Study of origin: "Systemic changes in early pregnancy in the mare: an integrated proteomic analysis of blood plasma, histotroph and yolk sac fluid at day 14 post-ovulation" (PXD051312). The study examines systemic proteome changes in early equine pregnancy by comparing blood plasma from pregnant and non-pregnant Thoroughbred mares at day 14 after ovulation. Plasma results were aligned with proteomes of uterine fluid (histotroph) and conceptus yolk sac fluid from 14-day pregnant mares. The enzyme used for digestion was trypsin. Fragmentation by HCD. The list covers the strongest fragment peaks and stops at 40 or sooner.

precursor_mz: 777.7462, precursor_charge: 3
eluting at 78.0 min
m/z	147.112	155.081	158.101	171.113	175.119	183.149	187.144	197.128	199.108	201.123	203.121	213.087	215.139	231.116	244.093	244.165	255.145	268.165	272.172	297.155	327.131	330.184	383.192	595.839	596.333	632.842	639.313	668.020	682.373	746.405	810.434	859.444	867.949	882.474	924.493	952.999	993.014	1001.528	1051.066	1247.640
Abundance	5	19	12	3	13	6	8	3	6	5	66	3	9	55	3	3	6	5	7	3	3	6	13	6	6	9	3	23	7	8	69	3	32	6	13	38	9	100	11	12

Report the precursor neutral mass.
Neutral mass: 2330.217 Da; formula: (m/z − 1.00728) × 3.

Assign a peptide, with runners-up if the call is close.
MVVPGLDGAQVPRESPQQGLPR
Certainty: 0.99

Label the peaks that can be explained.
1001.53 is y19++, 810.43 is y15++, 203.12 is a2, 231.12 is b2, 953.00 is y18++, 867.95 is y16++, 668.02 is y19+++, 155.08 is internal PG, 175.12 is y1, 924.49 is y17++, 383.19 is internal PGLD, 1247.64 is y11-NH3, 1051.07 is y20++, 993.01 is y19-NH3++, 632.84 is y11++, 746.41 is y13++, 272.17 is y2, 682.37 is y12++, 330.18 is b3, 882.47 is y8, 255.15 is y2-NH3, 268.17 is internal PGL, 197.13 is internal VP, 244.09 is internal DGA, 171.11 is internal GL